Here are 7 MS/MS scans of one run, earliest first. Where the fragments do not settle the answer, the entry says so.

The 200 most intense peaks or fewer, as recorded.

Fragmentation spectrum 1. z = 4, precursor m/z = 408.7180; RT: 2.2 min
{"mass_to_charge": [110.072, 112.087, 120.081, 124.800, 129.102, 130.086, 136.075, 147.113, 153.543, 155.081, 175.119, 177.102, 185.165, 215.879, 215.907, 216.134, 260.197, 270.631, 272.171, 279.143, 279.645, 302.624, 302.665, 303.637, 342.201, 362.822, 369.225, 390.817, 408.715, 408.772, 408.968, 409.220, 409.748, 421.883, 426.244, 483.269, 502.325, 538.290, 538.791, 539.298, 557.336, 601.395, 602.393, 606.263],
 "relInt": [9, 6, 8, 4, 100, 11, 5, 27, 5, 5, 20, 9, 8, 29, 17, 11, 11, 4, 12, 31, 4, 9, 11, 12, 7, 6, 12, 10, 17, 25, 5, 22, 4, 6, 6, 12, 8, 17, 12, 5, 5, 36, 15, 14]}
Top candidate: RREDGPRPGQGGPPR
Match confidence: 0.90
Intensity explained: 28%
Organism: Brachypodium distachyon
Precursor neutral mass: 1630.843 Da
Order not shown by the fragments: R1-D4, G5-Q10
Fragment annotation: y1 175.119 | y2 272.171 | y3 369.225 | y4 426.244 | y5 483.269 | y11++ 538.290 | b4++ 279.143 | b12+++ 421.883 | b4-NH3++ 270.631 | precursor++++ 408.715 | Imm-R-NH3 112.087 | b4++ iso1 279.645 | precursor++++ iso1 408.968 | y11++ iso1 538.791 | y11++ iso2 539.298

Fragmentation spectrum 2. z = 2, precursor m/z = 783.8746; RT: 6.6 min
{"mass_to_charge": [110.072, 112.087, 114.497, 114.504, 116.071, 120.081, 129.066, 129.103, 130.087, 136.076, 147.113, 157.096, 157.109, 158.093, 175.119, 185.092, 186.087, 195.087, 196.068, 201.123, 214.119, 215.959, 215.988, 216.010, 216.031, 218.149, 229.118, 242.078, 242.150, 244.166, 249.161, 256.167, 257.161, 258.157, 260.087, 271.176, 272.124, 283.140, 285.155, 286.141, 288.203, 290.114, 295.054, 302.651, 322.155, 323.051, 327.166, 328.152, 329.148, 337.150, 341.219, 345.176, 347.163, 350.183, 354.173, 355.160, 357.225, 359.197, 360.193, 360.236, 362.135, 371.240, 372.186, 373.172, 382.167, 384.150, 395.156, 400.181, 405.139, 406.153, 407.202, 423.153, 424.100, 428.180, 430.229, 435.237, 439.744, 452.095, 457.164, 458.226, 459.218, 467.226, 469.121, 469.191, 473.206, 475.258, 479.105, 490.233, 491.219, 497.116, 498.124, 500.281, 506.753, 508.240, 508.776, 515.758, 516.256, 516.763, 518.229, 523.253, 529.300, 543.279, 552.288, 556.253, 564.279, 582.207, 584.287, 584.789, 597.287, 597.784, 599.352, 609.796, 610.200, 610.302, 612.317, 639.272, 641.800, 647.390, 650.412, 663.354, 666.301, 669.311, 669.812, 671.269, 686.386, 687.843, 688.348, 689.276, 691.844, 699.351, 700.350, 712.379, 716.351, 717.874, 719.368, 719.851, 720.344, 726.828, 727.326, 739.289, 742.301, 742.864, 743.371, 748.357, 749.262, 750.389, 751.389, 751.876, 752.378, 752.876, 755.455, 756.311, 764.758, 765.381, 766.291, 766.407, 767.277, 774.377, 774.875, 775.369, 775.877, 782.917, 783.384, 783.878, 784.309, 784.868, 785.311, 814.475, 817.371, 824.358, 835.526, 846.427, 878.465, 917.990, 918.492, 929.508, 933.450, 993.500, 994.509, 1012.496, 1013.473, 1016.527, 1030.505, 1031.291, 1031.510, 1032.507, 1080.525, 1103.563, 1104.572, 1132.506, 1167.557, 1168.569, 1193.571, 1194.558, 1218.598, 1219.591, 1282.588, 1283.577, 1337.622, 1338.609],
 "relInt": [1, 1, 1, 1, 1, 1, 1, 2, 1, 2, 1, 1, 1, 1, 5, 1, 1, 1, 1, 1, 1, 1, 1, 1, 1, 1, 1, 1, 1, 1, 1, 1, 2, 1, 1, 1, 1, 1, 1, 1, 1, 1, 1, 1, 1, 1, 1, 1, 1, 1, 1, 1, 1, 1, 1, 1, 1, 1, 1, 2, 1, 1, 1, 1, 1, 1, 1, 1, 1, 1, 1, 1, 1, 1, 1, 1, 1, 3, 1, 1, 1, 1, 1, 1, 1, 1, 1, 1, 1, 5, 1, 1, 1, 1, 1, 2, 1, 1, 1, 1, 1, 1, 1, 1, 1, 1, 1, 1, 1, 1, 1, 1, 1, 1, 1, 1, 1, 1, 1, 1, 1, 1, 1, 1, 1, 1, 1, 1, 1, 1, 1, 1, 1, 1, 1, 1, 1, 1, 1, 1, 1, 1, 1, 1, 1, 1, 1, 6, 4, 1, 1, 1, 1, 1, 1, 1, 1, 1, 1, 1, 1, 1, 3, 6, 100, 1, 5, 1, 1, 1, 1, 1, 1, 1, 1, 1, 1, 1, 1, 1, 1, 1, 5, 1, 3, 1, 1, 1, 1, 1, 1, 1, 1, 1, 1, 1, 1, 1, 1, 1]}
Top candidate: unassigned
Precursor neutral mass: 1565.735 Da

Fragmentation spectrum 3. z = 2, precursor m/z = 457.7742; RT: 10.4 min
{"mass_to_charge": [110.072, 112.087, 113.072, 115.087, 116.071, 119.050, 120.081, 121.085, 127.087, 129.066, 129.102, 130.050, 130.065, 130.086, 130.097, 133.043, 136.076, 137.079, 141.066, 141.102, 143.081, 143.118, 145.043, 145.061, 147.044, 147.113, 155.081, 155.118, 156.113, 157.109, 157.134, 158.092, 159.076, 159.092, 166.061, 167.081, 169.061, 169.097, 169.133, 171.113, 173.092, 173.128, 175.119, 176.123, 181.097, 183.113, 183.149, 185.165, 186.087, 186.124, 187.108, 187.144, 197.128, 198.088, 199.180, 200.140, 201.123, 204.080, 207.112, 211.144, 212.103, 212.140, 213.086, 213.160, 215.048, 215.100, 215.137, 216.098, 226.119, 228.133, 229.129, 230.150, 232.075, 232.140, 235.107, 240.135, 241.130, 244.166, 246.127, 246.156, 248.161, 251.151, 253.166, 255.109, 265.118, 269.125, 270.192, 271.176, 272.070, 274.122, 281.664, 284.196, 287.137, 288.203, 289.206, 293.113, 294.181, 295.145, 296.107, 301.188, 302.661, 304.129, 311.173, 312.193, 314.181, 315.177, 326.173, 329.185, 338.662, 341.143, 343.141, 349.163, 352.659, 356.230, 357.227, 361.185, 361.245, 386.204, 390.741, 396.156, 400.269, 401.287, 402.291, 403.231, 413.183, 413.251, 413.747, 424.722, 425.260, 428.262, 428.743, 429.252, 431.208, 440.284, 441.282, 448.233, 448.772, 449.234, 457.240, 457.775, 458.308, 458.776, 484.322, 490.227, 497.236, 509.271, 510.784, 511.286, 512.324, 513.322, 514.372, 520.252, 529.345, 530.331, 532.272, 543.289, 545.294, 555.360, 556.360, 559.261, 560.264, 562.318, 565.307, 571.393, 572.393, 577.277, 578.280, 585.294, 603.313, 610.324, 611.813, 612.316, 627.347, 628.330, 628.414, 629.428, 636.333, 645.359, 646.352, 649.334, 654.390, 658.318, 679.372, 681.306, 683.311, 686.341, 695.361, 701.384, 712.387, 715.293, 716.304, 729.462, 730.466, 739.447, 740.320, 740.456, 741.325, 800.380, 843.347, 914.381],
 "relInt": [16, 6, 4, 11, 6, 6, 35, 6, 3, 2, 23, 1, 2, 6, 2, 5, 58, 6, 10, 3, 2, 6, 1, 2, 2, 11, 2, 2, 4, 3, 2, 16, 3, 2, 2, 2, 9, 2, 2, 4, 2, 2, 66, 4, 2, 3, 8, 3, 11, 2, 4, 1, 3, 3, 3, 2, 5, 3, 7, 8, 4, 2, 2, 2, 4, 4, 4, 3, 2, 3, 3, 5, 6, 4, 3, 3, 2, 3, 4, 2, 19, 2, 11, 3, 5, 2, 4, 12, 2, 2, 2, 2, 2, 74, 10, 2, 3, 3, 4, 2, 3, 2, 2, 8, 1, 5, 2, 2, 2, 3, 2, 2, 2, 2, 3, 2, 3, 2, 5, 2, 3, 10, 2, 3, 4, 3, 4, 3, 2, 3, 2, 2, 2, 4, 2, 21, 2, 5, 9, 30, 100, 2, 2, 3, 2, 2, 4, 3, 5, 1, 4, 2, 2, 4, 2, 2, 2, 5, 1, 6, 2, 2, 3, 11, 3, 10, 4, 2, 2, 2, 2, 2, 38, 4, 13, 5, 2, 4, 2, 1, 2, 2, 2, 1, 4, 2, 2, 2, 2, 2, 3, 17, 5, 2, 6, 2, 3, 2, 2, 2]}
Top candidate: ANTGGLILR
Match confidence: 0.98
Intensity explained: 33%
Organism: Brachypodium distachyon
Precursor neutral mass: 913.534 Da
Order not shown by the fragments: A1-N2
Fragment annotation: y1 175.119 | y2 288.203 | y3 401.287 | y4 514.372 | y5 571.393 | y6 628.414 | y7 729.462 | b2 186.087 | b3 287.137 | b7 627.347 | y1-H2O 157.109 | y2-H2O 270.192 | y2-NH3 271.176 | y7-H2O++ 356.230 | y8-H2O++ 413.251 | y8-NH3++ 413.747 | b2-NH3 169.061 | b3-H2O 269.125 | b6-NH3 497.236 | b7-NH3 610.324 | a2 158.092 | precursor-H2O++ 448.772 | precursor++ 457.775 | internal TGG-H2O 198.088 | internal TGG 216.098 | internal GGL 228.133 | internal GLI 284.196 | internal TGGL 329.185 | Imm-R-NH3 112.087 | y1 iso1 176.123 | y2 iso1 289.206 | y3 iso1 402.291 | y5 iso1 572.393 | y7 iso1 730.466

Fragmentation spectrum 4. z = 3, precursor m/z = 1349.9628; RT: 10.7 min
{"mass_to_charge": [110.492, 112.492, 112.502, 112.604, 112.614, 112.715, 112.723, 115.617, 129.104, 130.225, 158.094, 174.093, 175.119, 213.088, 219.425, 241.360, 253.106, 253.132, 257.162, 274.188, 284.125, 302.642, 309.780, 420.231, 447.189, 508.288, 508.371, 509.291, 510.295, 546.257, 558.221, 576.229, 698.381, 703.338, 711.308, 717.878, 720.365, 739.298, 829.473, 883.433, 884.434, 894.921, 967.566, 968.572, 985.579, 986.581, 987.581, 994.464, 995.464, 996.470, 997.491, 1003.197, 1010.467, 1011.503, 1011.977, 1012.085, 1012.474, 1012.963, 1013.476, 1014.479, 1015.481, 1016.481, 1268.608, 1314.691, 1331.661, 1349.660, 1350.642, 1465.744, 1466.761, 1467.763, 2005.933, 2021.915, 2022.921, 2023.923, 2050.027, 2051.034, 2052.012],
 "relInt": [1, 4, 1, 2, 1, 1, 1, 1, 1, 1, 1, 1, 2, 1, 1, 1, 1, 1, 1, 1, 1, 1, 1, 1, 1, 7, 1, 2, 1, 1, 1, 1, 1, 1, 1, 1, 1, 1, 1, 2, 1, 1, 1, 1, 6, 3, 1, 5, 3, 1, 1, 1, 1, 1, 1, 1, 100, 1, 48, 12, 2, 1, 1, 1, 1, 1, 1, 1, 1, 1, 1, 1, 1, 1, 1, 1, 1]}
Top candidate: not identified
Precursor neutral mass: 4046.867 Da

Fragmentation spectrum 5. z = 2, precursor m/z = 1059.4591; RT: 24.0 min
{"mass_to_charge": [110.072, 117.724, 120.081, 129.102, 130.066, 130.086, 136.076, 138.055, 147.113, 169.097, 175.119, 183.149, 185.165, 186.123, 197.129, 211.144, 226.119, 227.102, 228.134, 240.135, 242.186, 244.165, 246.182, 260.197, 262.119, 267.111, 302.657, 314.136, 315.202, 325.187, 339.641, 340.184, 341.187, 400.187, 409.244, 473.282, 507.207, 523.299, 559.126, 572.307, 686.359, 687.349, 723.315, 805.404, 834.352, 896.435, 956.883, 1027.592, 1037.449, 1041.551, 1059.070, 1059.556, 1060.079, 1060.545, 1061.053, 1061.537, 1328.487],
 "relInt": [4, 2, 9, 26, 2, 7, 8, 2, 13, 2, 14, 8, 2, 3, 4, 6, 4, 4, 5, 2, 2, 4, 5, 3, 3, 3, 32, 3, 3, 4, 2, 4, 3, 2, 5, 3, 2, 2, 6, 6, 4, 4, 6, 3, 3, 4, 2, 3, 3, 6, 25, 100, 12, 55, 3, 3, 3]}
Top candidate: not identified
Precursor neutral mass: 2116.904 Da

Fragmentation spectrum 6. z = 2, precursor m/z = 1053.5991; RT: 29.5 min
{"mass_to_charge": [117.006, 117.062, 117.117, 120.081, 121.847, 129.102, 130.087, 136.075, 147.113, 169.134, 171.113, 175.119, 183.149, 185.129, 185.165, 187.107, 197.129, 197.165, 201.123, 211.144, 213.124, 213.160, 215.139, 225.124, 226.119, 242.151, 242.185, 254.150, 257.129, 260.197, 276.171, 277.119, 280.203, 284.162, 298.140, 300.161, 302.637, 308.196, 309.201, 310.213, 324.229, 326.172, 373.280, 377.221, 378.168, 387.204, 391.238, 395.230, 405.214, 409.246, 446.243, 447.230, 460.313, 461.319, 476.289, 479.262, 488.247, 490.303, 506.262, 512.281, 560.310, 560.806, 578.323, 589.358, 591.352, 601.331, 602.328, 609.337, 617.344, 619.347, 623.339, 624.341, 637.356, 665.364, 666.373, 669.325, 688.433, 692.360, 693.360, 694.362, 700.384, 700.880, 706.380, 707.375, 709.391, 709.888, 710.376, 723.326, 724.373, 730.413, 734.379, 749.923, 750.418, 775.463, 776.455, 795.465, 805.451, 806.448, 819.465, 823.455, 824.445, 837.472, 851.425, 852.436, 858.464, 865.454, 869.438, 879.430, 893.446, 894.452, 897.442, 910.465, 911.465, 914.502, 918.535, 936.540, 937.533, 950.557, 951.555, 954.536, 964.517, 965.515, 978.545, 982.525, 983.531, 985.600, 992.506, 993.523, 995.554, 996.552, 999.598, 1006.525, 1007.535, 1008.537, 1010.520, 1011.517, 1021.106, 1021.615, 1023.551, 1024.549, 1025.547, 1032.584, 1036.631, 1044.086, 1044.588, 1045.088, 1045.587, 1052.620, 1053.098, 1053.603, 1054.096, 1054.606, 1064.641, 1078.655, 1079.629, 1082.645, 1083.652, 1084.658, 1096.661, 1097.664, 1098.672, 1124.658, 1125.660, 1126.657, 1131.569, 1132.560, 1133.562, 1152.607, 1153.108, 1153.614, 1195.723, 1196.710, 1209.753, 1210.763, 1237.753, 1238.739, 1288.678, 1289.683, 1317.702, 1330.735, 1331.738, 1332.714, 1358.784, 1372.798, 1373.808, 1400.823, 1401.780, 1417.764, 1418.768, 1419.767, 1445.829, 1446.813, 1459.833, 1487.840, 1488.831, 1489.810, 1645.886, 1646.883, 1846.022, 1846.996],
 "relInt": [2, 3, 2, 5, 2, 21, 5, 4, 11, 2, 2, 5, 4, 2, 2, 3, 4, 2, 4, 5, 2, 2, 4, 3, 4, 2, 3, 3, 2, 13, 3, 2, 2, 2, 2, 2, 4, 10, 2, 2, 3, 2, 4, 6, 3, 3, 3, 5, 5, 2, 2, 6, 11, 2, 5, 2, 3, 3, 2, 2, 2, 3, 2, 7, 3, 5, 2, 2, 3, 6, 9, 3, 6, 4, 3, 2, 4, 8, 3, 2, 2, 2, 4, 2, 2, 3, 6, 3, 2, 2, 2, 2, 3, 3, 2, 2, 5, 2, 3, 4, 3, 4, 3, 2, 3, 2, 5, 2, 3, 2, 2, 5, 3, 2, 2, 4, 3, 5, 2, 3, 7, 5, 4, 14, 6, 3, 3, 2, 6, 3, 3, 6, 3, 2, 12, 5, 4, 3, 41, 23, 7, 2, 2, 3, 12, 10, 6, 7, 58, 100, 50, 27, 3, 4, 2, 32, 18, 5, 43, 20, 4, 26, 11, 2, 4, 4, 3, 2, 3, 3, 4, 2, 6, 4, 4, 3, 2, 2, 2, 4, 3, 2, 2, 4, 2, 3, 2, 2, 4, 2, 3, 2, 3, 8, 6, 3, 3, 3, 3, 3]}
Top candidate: unknown
Precursor neutral mass: 2105.184 Da

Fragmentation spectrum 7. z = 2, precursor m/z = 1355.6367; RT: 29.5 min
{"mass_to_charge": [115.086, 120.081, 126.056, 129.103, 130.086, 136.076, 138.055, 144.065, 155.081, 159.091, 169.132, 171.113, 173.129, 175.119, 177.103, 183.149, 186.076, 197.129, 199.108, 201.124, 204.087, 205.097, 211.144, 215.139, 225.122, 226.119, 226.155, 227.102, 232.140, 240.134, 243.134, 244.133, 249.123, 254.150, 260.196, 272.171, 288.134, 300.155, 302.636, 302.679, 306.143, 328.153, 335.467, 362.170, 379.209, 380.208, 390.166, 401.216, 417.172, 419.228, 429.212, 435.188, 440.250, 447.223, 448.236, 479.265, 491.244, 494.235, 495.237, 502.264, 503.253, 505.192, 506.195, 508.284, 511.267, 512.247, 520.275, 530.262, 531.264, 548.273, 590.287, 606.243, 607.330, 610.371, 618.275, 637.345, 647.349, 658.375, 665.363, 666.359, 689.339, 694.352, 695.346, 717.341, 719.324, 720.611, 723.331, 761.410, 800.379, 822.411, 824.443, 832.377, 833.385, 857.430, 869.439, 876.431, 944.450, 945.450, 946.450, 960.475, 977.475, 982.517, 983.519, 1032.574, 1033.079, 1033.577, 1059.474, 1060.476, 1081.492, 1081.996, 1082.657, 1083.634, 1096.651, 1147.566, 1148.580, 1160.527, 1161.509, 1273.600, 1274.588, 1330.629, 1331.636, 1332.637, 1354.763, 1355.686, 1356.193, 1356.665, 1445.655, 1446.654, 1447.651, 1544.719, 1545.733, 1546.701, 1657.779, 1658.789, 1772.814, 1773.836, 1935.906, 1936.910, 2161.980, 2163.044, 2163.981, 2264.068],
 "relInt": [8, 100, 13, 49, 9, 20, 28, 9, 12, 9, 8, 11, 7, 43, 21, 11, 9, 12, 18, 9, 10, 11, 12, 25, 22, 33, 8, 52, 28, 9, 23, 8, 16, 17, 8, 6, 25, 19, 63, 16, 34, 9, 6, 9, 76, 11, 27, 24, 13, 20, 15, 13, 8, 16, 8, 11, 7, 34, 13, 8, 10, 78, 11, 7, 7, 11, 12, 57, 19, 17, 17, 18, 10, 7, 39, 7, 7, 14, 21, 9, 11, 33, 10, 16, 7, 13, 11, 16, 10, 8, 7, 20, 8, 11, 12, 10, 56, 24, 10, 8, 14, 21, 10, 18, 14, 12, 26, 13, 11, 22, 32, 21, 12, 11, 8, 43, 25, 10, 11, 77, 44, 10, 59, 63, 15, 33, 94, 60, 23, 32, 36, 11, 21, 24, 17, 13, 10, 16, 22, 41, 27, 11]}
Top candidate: unassigned
Precursor neutral mass: 2709.259 Da

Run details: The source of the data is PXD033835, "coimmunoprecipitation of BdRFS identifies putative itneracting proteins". Origin (species): Brachypodium distachyon. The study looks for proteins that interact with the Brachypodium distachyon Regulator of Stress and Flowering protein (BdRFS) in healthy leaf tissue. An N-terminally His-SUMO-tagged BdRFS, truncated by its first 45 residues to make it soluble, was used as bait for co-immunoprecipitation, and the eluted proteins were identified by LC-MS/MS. Co-IP eluates run briefly on 12.5% SDS-PAGE, excised as single band, reduced, alkylated, in-gel trypsin digested; nanoLC on C18 PepMap 25 cm, 30 min gradient; Q Exactive HF-X top-15 DDA with HCD. Experimental condition: material: leaf; health: healthy; extract: co-immunoprecipitation eluate, in-gel trypsin digest. For digestion, trypsin was used. Note that fragmentation was by HCD.